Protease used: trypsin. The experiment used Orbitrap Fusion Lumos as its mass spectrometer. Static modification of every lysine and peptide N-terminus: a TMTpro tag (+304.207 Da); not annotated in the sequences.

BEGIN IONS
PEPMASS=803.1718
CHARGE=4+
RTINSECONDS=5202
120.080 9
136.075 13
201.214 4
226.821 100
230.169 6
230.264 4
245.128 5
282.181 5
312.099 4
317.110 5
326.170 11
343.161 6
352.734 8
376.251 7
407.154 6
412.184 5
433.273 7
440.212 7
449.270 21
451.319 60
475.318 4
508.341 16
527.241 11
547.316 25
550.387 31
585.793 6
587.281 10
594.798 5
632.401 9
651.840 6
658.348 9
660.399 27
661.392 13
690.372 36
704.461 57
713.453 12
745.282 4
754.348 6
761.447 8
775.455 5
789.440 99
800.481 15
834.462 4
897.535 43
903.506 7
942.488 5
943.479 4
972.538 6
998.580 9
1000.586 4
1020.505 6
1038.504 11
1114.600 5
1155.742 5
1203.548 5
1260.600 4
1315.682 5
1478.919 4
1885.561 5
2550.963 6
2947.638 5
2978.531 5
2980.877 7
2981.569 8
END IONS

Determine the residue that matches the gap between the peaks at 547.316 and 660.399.
The match is leucine or isoleucine (L/I): gap 113.083, residue mass 113.084.

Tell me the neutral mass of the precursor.
3208.658 Da, the result of (m/z minus 1.00728) times 4.

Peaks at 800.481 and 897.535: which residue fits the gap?
The residue matching the gap of 97.054 is proline (P), residue mass 97.053.

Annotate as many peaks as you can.
451.32 [y1]; 550.39 [y2]; 713.45 [y3]; 800.48 [y4]; 897.54 [y5]; 449.27 [y5²⁺]; 998.58 [y6]; 433.27 [b1]; 547.32 [b2]; 660.40 [b3]; 789.44 [b4]; 1114.60 [b7]; 1315.68 [b9]; 632.40 [a3]; 761.45 [a4]; 245.13 [int PF]; 317.11 [int DNS]; 326.17 [int PLD]; 343.16 [int LDN]; 407.15 [int NEY]; 412.18 [int YFT]; 440.21 [int PLDN]; 527.24 [int PLDNS]; 587.28 [int PFVNE]; 120.08 [immonium F]; 136.08 [immonium Y]

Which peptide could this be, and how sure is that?
QNLEPLDNSPFVNEYFTPSYVK 99%